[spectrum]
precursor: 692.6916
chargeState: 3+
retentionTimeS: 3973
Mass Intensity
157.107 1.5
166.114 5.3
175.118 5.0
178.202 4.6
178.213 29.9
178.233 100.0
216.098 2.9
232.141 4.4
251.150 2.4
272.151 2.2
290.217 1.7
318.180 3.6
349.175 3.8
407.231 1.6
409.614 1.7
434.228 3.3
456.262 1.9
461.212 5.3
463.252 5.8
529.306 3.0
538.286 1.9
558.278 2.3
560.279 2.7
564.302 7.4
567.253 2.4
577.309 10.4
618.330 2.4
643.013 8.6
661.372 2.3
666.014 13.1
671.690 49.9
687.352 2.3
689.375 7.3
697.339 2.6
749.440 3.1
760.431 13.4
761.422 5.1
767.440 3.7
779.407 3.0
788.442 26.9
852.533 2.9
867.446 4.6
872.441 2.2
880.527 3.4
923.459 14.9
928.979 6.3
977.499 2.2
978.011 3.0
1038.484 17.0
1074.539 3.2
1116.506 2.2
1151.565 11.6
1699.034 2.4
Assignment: RNALYAVHLDYGSSPVGTR
Conf.: 99%
Close rivals: none in contention
Formula: C91H142N28O28; Theoretical neutral mass: 2075.0548 Da; Precursor mass error: -0.9 ppm; Intensity explained: 26%; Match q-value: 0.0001; Neutral mass: 2075.053 Da; Order not fixed by the main ion series: R1-Y5, Y11-G12, P15-V16, G17-T18
Ions assigned: 157.107: y1-H2O; 175.118: y1; 463.252: b8++; 529.306: y5; 577.309: b10++; 618.330: b5; 661.372: a6; 687.352: b12++; 689.375: b6; 788.442: b7; 872.441: b16++; 923.459: y9; 1038.484: y10; 1151.565: y11

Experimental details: Sampled organism(s): Arabidopsis thaliana. Digestion: trypsin. MS/MS fragmentation: HCD.